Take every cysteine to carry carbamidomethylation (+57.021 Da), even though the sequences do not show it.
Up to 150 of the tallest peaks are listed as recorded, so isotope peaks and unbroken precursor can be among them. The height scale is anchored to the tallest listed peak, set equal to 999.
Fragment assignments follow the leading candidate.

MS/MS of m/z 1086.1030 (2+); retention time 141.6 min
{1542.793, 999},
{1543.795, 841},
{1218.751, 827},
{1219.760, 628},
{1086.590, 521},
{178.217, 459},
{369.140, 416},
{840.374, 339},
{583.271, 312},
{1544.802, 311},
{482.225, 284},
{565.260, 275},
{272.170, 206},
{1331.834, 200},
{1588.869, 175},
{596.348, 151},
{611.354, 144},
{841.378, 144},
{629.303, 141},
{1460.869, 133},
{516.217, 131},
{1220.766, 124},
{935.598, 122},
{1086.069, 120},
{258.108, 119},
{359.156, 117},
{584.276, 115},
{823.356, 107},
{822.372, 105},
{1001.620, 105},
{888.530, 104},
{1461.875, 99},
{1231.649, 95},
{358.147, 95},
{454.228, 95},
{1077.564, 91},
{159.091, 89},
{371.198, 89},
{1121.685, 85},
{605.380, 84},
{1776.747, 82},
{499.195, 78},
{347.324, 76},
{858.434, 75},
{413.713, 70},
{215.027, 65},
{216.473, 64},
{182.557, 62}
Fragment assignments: 596.348: y5; 935.598: y8 +LLL; 1121.685: y10 +SV; 1218.751: y11 +P; 1331.834: y12 +L; 1460.869: y13 +E; 369.140: b4; 482.225: b5 +L; 583.271: b6 +T; 840.374: b8 +QE; 565.260: b6-H2O; 822.372: b8-H2O; 823.356: b8-NH3; 454.228: a5; 258.108: int QE; 359.156: int TQE; 584.276: b6 isotope; 841.378: b8 isotope; 1219.760: y11 isotope; 1220.766: y11 2nd isotope; 1461.875: y13 isotope
Putative peptide: [Gln->pyro-Glu]-QAADLTQELPSVLLLHQLAK
Confidence: 0.90
Chemical formula: C98H163N25O30
Precursor mass error: -3.8 ppm
Explained intensity: 47%
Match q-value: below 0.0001
Species: Homo sapiens
Precursor neutral mass: 2170.191 Da
Order not shown by the fragments: Q1-D4, S11-V12, H16-K20

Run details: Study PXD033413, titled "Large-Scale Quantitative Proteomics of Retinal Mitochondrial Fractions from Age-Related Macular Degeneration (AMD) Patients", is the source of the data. Taxon: Homo sapiens. Experimental condition: material: retinal pigment epithelium, organelle-enriched fraction; clinical group: no AMD (Minnesota Grading System stage 1). Cleavage enzyme: trypsin. Tandem mass spectra were obtained on Orbitrap Fusion Lumos.